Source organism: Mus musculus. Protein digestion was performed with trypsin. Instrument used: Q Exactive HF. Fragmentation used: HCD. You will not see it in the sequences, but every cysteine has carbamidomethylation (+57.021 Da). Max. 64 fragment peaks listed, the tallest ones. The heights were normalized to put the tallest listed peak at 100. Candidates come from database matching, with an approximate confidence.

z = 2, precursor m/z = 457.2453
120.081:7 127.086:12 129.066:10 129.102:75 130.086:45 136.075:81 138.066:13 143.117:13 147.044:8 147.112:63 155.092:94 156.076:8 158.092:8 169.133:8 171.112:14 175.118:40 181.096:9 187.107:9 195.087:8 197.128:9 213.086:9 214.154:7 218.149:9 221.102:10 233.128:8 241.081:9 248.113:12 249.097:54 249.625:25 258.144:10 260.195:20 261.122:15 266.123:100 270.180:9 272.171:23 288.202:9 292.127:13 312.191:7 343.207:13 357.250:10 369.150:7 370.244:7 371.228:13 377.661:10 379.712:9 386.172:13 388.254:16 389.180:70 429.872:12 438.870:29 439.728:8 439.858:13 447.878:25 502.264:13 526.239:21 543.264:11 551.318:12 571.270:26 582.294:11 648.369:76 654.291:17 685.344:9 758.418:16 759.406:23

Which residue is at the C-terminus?
Lysine, K.

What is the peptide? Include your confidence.
  HQPYQLK (prob. 0.99)

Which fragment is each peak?
b2+ 266.123
imm. Y 136.075
y5+ 648.369
y1-H2O+ 129.102
internal QPY 389.180
y1+ 147.112
b2-NH3+ 249.097
y1-NH3+ 130.086
y6-NH3+ 759.406
b4+ 526.239
y2+ 260.195
b5+ 654.291
y3+ 388.254
internal PY 261.122
internal PYQL 502.264
y3-NH3+ 371.228
internal YQ 292.127
b2-H2O+ 248.113
y4+ 551.318
internal PY-CO 233.128
y3-H2O+ 370.244

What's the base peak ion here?
Peak m/z 266.123 -> b2+: the first 2 residues (HQ), charge 1+.

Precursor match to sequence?
Calculation gives m/z 457.2482, hence an error of -6.2 ppm.

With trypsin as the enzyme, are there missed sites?
There are none.